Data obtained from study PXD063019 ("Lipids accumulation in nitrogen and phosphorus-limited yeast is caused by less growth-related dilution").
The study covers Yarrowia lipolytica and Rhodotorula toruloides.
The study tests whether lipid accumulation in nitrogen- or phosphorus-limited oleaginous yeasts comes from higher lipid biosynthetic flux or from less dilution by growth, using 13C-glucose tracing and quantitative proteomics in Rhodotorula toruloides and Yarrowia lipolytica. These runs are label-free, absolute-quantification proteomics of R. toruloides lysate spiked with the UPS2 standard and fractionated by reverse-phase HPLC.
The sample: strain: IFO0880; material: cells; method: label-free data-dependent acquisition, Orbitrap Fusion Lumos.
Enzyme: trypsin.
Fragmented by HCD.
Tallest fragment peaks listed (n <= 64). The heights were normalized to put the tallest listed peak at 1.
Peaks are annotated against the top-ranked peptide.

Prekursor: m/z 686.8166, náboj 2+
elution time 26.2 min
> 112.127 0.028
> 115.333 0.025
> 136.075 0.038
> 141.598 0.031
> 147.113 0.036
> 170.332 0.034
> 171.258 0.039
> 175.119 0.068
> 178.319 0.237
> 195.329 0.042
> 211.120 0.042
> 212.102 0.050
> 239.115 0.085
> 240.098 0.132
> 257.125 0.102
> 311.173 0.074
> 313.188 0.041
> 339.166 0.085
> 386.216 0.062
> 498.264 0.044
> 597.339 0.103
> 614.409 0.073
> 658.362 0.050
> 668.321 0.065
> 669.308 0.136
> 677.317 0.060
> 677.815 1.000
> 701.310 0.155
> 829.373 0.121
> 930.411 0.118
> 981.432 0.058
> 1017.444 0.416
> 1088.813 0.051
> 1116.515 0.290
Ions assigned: y1 = 175.119; y3 = 386.216; y5 = 701.310; y6 = 829.373; y7 = 930.411; y8 = 1017.444; y9 = 1116.515; b2 = 257.125; b2-H2O = 239.115; b2-NH3 = 240.098; b3-NH3 = 339.166; p-H2O^2+ = 677.815; int PN = 212.102
Plausible peptides:
- QQVSTQC(+125.05)SPNR: 0.99
Calculated monoisotopic mass: 1371.6201 Da
Mass error: -1.1 ppm
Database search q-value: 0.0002
Order not shown by the fragments: C7-S8, P9-N10